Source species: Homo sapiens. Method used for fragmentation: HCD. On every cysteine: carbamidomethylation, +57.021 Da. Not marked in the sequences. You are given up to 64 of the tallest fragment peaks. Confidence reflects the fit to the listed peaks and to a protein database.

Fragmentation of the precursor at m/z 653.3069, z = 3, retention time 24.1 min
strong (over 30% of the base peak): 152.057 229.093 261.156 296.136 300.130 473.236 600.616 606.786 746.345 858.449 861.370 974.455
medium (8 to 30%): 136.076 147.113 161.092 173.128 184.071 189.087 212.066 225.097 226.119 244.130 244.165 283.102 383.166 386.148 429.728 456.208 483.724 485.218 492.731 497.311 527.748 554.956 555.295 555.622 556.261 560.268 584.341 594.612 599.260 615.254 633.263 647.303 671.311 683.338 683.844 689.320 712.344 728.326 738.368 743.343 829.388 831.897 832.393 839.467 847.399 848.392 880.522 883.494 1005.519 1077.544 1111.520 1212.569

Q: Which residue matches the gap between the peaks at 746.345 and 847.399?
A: Observed 101.054, residue mass 101.048, matched to threonine (T).

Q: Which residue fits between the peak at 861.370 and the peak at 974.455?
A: The spacing of 113.085 matches leucine or isoleucine (L/I), whose residue mass is 113.084.

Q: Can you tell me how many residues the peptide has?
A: Its length is 17 residues.

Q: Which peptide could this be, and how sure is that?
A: TGHSSYITHLDWSPDNK (high)

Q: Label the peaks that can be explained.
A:
- y2, 261.156
- y7, 861.370
- y4, 473.236
- b3, 296.136
- b7, 746.345
- y8, 974.455
- b11²⁺, 606.786
- y15³⁺, 600.616
- y14²⁺+i, 832.393
- y1, 147.113
- y5, 560.268
- y14²⁺, 831.897
- b8-H2O, 829.388
- y9²⁺, 556.261
- b9²⁺, 492.731
- b8, 847.399
- Y immonium, 136.076
- p-H2O³⁺, 647.303
- b13²⁺, 743.343
- b4, 383.166
- y2-NH3, 244.130
- y4-NH3, 456.208
- b11, 1212.569
- b6, 633.263
- y9, 1111.520
- b6-H2O, 615.254
- int. HS, 225.097
- b9-H2O²⁺, 483.724